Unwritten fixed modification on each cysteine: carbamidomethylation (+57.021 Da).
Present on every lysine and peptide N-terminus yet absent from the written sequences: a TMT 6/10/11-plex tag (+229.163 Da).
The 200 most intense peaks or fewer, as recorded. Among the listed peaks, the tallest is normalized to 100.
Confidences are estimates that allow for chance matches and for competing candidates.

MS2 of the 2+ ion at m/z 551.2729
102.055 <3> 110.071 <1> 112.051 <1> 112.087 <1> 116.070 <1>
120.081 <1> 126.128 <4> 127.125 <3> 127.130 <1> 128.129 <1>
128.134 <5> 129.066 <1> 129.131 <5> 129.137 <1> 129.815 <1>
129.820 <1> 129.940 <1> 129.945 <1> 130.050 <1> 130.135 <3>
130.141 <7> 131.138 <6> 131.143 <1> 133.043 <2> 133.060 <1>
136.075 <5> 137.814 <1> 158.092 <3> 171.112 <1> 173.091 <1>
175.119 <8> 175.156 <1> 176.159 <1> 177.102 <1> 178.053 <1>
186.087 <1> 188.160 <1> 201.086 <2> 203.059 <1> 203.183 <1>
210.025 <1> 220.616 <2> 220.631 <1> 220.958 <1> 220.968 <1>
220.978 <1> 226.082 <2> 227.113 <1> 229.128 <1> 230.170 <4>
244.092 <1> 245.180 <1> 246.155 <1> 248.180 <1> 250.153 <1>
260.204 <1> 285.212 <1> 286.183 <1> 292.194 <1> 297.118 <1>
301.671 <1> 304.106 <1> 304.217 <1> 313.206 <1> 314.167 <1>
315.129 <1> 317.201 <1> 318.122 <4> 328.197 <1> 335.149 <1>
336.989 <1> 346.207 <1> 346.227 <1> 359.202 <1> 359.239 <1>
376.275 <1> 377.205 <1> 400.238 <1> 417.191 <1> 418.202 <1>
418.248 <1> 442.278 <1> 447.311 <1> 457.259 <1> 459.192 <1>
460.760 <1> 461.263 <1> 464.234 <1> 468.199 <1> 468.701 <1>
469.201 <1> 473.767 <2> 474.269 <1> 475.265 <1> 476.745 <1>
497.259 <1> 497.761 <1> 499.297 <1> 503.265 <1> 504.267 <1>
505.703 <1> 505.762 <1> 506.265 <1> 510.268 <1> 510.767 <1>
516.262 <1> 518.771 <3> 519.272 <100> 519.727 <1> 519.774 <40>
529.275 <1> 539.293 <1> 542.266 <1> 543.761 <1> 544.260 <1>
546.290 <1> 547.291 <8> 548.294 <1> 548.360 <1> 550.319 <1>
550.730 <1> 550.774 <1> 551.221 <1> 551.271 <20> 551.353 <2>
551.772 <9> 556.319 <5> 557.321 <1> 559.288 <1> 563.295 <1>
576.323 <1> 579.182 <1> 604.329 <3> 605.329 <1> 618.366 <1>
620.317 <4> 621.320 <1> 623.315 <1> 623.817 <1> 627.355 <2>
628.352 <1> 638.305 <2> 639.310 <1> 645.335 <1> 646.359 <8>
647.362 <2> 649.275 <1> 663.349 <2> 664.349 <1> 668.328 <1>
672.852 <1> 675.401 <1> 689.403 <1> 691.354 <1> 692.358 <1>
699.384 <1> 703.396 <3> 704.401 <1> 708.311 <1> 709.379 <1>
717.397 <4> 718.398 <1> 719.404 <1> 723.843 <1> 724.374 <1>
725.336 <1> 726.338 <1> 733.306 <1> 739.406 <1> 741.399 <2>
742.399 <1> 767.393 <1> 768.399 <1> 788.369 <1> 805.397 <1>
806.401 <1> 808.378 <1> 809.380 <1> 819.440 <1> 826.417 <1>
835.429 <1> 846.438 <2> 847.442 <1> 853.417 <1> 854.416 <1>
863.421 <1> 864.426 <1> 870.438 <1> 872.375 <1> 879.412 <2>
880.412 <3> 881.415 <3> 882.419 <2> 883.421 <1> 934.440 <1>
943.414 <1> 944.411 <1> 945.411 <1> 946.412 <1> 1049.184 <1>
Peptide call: M(ox)SGFVCR
ID confidence: 90%
Modified residues: oxidation on M1
Molecular formula: C43[13C]4H77N12[15N]O13S2
Theoretical neutral mass: 1100.5310 Da
Backbone bonds with an ion: 5 of 6
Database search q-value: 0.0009
Species: Oceanidesulfovibrio marinus
Specificity: one end was not made by the enzyme
Stretches of unproven order: G3-F4
Ions assigned: 112.09: immonium R-NH3; 120.08: immonium F; 126.13: reporter; 127.13: reporter; 127.13: reporter; 128.13: reporter; 128.13: reporter; 129.13: reporter; 129.14: reporter; 130.14: reporter; 130.14: reporter; 131.14: reporter; 131.14: reporter; 133.04: immonium C(cam); 158.09: y1-NH3; 175.12: y1; 230.17: whole tag; 318.12: y2-NH3; 335.15: y2; 377.21: b1; 400.24: b2-CH4SO; 417.19: y3-NH3; 457.26: b3-CH4SO; 464.23: b2; 519.27: parent-CH4SO^2+; 519.77: parent-CH4SO^2+ isotope; 542.27: parent-H2O^2+; 551.27: parent^2+; 551.77: parent^2+ isotope; 604.33: b4-CH4SO; 605.33: b4-CH4SO isotope; 638.31: y5; 639.31: y5 isotope; 668.33: b4; 703.40: b5-CH4SO; 704.40: b5-CH4SO isotope; 708.31: y6-NH3; 725.34: y6; 726.34: y6 isotope; 767.39: b5; 768.40: b5 isotope; 863.42: b6-CH4SO; 864.43: b6-CH4SO isotope

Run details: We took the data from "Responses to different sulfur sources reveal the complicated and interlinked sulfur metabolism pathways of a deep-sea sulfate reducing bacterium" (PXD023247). Species sampled: Oceanidesulfovibrio marinus. Experimental condition: run type: fraction series; strain: CS1; material: cells. Protein digestion was performed with trypsin. The instrument was Q Exactive Plus, and the fragmentation method was HCD.